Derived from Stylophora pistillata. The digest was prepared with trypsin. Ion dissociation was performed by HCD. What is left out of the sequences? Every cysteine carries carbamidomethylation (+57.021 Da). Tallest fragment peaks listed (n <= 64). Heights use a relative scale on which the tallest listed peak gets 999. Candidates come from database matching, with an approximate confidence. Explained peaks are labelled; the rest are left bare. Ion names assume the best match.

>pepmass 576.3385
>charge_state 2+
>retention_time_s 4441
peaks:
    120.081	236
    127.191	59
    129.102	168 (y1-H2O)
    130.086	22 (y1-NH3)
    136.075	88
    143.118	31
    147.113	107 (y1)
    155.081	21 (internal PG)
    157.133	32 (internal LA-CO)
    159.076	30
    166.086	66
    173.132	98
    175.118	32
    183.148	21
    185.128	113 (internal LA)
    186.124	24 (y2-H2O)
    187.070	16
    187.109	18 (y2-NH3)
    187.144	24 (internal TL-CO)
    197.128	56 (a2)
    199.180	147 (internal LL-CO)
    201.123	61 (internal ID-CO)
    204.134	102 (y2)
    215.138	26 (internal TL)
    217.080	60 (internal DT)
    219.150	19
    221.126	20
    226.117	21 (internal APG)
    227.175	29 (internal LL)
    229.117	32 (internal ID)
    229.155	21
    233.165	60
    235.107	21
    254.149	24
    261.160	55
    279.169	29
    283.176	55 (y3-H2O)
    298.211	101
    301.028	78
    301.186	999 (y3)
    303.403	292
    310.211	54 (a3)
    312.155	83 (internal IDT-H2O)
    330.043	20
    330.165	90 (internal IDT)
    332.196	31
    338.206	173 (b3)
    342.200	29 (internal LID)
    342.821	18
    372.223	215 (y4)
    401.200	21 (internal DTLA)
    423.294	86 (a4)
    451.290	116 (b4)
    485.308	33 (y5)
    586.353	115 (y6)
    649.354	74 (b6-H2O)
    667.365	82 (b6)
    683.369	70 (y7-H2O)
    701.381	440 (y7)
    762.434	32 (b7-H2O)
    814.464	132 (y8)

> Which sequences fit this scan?
1. [Gln->pyro-Glu]-QLLIDTLAPGK - secure, 99%